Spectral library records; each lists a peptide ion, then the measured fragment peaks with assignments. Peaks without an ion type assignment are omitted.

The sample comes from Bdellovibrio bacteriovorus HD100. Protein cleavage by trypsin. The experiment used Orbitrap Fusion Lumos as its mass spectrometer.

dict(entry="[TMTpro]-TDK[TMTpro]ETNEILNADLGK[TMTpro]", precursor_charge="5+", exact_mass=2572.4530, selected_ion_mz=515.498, data=[(226.163, 6, "y1 2+"), (228.134, 8, "internal-LN"), (244.092, 8, "internal-NE"), (254.675, 5, "y2 2+"), (301.113, 6, "internal-NAD"), (305.214, 14, "whole tag"), (311.217, 7, "y3 2+"), (451.319, 37, "y1"), (477.299, 41, "b3 2+"), (508.340, 100, "y2"), (521.289, 14, "b2"), (541.820, 62, "b4 2+"), (592.342, 18, "b5 2+"), (621.424, 17, "y3"), (649.361, 23, "b6 2+"), (704.877, 9, "b7-H2O 2+"), (713.885, 81, "b7 2+"), (761.919, 16, "b8-NH3 2+"), (770.424, 28, "b8 2+"), (807.490, 4, "y5"), (826.965, 8, "b9 2+")])
How sure: 0.99

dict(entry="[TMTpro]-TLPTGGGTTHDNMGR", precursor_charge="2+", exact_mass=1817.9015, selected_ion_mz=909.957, data=[(305.213, 11, "whole tag"), (378.270, 7, "a1"), (406.262, 87, "b1"), (477.223, 84, "y4"), (491.349, 16, "a2"), (501.335, 8, "b2-H2O"), (519.345, 56, "b2"), (592.250, 10, "y5"), (729.308, 8, "y6"), (900.954, 14, "prec-H2O 2+"), (901.446, 20, "prec-NH3 2+"), (988.428, 9, "y9"), (1102.475, 10, "y11"), (1203.512, 10, "y12"), (1282.549, 13, "y13-H2O"), (1300.572, 100, "y13"), (1342.697, 16, "b11"), (1413.647, 20, "y14")])
How sure: 0.99

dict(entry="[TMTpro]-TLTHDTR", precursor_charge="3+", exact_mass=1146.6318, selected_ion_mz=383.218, data=[(110.071, 35, "immonium H"), (158.092, 4, "y1-NH3"), (175.119, 9, "y1"), (239.114, 5, "internal-TH"), (253.093, 12, "internal-HD"), (255.625, 2, "y4-H2O 2+"), (259.140, 4, "y2-NH3"), (264.630, 32, "y4 2+"), (276.166, 100, "y2"), (305.215, 9, "whole tag"), (315.154, 10, "y5 2+"), (354.140, 6, "internal-THD"), (377.215, 3, "prec-H2O 3+"), (378.268, 8, "a1"), (391.193, 32, "y3"), (406.262, 77, "b1"), (436.744, 4, "b5 2+"), (455.187, 1, "internal-THDT"), (491.351, 9, "a2"), (501.335, 6, "b2-H2O"), (511.225, 5, "y4-NH3"), (519.347, 36, "b2"), (528.252, 33, "y4"), (592.400, 3, "a3"), (602.385, 10, "b3-H2O"), (611.291, 4, "y5-H2O"), (612.278, 2, "y5-NH3"), (620.394, 15, "b3"), (629.299, 25, "y5"), (724.375, 2, "y6-H2O"), (742.383, 11, "y6")])
How sure: 0.99

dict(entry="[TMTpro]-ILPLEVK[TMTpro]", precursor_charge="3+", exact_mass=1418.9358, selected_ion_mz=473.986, data=[(183.149, 5, "internal-LP-CO"), (211.143, 5, "internal-LP"), (275.697, 1, "y2 2+"), (305.214, 6, "whole tag"), (340.186, 5, "internal-PLE"), (390.303, 9, "a1"), (418.298, 42, "b1"), (451.319, 53, "y1"), (503.387, 3, "a2"), (531.381, 100, "b2"), (550.387, 25, "y2"), (628.434, 3, "b3"), (661.417, 5, "y3-H2O"), (679.429, 14, "y3"), (713.524, 4, "a4"), (741.518, 14, "b4"), (792.512, 3, "y4"), (842.570, 2, "a5"), (870.560, 8, "b5")])
How sure: 0.99